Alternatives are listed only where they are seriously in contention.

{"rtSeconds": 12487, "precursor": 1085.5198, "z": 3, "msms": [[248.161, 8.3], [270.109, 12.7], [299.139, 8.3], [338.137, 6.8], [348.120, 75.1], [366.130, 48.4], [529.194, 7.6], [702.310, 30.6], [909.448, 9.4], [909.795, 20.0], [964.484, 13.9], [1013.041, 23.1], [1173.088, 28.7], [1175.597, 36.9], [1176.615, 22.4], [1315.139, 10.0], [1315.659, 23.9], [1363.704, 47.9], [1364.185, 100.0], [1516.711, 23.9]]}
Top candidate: DSYYPGDIGFDPLGLKPEDPEELNTMITK
Assignment confidence: probable, 90%
Could also be: -
Modifications: none | Chemical formula: C146H220N32O50S | Calculated monoisotopic mass: 3253.5377 Da | Mass error: -0.0 ppm | Matched intensity: 56% | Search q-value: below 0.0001 | Observed mass: 3253.538 Da | Stretches of unproven order: D1-Y3, G6-D11, P12-K16, P17-D19, P20-I27, T28-K29
Explained peaks: 248.16 y2 | 270.11 PGD internal | 338.14 a3 | 348.12 b3-H2O | 366.13 b3 | 529.19 b4 | 909.45 b17-H2O++ | 1013.04 y18++ | 1175.60 y10 | 1315.14 y24++ | 1363.70 y25++ | 1516.71 y13

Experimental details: Proteolytic enzyme: trypsin. Instrument: Q Exactive.